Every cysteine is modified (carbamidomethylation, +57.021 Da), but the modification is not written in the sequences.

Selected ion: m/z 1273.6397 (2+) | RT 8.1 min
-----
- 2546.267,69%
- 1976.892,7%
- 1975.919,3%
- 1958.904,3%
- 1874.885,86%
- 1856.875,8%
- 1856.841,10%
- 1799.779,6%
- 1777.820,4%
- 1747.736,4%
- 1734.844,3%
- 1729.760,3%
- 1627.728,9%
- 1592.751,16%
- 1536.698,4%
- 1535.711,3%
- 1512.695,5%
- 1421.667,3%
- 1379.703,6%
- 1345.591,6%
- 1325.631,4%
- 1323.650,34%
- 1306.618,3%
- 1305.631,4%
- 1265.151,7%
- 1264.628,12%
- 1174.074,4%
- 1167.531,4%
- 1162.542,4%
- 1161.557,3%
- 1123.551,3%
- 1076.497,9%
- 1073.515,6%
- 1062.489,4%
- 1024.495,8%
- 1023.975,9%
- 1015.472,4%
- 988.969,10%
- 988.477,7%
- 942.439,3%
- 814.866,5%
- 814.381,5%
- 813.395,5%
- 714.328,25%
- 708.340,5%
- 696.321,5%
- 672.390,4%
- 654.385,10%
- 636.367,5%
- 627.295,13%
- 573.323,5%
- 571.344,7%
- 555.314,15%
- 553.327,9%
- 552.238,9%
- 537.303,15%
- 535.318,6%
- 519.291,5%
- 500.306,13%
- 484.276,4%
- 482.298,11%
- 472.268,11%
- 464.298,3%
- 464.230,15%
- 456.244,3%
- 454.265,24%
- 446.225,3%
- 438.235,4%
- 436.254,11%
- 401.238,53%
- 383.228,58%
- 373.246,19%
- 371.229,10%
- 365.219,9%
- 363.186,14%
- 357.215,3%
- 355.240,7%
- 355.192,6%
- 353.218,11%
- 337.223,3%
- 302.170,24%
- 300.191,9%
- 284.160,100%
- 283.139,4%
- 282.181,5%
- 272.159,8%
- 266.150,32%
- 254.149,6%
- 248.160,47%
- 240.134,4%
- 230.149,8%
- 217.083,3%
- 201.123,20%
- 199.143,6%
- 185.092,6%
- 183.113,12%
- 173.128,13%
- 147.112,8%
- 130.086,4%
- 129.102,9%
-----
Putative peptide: VTTVVATPGQGPDRPQEVSYTDTK
Confidence: firm
Mods: none | Chemical formula: C109H176N30O40 | Monoisotopic mass: 2545.2660 Da | Precursor error: -0.5 ppm | Backbone bonds with an ion: 19 of 23 | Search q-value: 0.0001 | Order not shown by the fragments: V1-T2, G9-Q10, P12-D13, P15-Q16
Ion assignments: 129.102 = y1-H2O; 130.086 = y1-NH3; 147.112 = y1; 173.128 = a2; 183.113 = b2-H2O; 199.143 = int(VV); 201.123 = b2; 217.083 = int(TD); 230.149 = y2-H2O; 248.160 = y2; 254.149 = int(VAT-H2O); 272.159 = int(VAT); 282.181 = int(TVV-H2O); 283.139 = int(PGQ); 284.160 = b3-H2O; 300.191 = int(TVV); 302.170 = b3; 363.186 = y3; 371.229 = int(TVVA); 373.246 = a4; 383.228 = b4-H2O; 401.238 = b4; 446.225 = y4-H2O; 464.230 = y4; 482.298 = b5-H2O; 500.306 = b5; 552.238 = int(PGQGPD); 553.327 = b6-H2O; 571.344 = b6; 627.295 = y5; 654.385 = b7-H2O; 672.390 = b7; 696.321 = y6-H2O; 714.328 = y6; 813.395 = y7; 942.439 = y8; 988.477 = y18++; 1015.472 = y19-NH3++; 1023.975 = y19++; 1073.515 = y20++; 1264.628 = prec-H2O++; 1305.631 = y11-H2O; 1306.618 = y11-NH3; 1323.650 = y11; 1379.703 = b14; 1421.667 = y12-NH3; 1535.711 = y13; 1592.751 = y14; 1777.820 = y16; 1856.875 = y17-H2O; 1874.885 = y17; 1958.904 = y18-NH3; 1975.919 = y18; 2546.267 = prec

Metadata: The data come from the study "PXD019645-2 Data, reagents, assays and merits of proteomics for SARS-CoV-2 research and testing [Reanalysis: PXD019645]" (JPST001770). The enzyme used for digestion was trypsin. MS/MS acquired on Orbitrap Fusion Lumos.